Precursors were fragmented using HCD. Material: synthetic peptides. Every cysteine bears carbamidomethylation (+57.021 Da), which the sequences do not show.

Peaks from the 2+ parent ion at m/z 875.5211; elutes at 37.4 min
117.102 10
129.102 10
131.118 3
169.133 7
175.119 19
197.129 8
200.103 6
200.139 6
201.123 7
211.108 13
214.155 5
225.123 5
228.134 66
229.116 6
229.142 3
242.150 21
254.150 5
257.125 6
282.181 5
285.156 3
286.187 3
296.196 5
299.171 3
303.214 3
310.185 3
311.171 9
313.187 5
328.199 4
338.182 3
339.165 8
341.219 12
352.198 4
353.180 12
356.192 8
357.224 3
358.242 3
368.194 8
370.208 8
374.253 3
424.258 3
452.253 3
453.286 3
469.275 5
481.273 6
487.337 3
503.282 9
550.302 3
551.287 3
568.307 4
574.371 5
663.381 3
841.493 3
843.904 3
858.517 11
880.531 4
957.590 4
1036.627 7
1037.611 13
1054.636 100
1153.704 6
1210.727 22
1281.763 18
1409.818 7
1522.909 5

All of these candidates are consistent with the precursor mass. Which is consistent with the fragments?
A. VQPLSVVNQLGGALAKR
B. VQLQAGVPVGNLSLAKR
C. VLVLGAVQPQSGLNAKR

Candidate B. Matched b and y ions by option: 6 for A, 16 for B and 3 for C.

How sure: 99%
Identified fragments:
mz,ion
169.133,int(VP-CO)
175.119,y_1+
197.129,int(VP)
200.103,int(QA)
200.139,a_2+
201.123,int(LS)
211.108,b_2-NH3+
214.155,int(QL-CO)
228.134,b_2+
242.150,int(QL)
254.150,int(GVP)
257.125,int(QAG)
285.156,int(GNL)
286.187,y_2-NH3+
296.196,int(VPV)
303.214,y_2+
313.187,int(LQA)
341.219,b_3+
356.192,int(QAGV)
357.224,y_3-NH3+
368.194,int(PVGN)
370.208,int(QLQ)
374.253,y_3+
452.253,b_4-NH3+
469.275,b_4+
481.273,int(PVGNL)
487.337,y_4+
568.307,int(PVGNLS)
574.371,y_5+
841.493,y_8-NH3+
858.517,y_8+
957.590,y_9+
1036.627,y_10-H2O+
1037.611,y_10-NH3+
1054.636,y_10+
1153.704,y_11+
1210.727,y_12+
1281.763,y_13+
1409.818,y_14+
1522.909,y_15+